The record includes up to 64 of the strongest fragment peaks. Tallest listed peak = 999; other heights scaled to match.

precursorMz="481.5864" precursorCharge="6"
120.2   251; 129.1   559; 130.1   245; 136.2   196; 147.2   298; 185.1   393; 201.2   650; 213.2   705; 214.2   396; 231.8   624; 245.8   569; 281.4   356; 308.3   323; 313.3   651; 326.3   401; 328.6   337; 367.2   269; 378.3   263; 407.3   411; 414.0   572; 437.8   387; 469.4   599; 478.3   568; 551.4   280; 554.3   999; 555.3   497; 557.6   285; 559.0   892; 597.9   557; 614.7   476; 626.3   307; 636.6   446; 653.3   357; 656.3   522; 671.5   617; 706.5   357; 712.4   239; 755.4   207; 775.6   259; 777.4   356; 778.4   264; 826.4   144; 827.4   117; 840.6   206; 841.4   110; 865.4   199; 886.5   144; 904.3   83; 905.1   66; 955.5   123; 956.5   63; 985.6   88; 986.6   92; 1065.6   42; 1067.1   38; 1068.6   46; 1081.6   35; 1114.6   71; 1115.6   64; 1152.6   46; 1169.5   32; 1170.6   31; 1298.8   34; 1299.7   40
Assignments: y_1 +K = 147.2 | y_5 = 656.3 | y_6 +V = 755.4 | y_6^2 = 378.3 | y_7 +A = 826.4 | y_7^2 = 414.0 | y_8 +E = 955.5 | y_9 +L = 1068.6 | y_10 +T = 1169.5 | y_11 +E = 1298.8 | y_12^2 +I = 706.5 | y_14^2 +MH = 840.6 | y_15^2 +Q = 904.3 | y_16^3 +V = 636.6 | y_18^3 +DI = 712.4 | b_3 +GLH = 308.3 | b_4 +V = 407.3 | b_5 +M[+15.9949] = 554.3 | b_6 +V = 653.3 | b_8 +PD = 865.4 | b_19^2 = 1065.6 | y_1-H2O = 129.1 | y_10-NH3 = 1152.6 | y_8 M+1 = 956.5
Top candidate: GLHVM[+15.9949]VPDIVQMHIETLEAVHRESK
P(correct): 99%
Molecular formula: C125H206N36O38S2
Calculated monoisotopic mass: 2883.4735 Da
Precursor mass error: +0.4 ppm
Protein match: Myotubularin-related protein 5 (Sbf1, Q6ZPE2)
Protein's organism: Mus musculus
Observed mass: 2883.475 Da

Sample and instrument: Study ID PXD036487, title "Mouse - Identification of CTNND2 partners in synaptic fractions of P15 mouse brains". The sample was taken from Mus musculus. The sample: strain: Swiss; material: brain synaptic membrane fraction; time: postnatal day 15. Proteins were cut into peptides with trypsin. Fragment spectra were generated by HCD and measured on Orbitrap Fusion. Expect fragment mass errors of up to 0.5 m/z.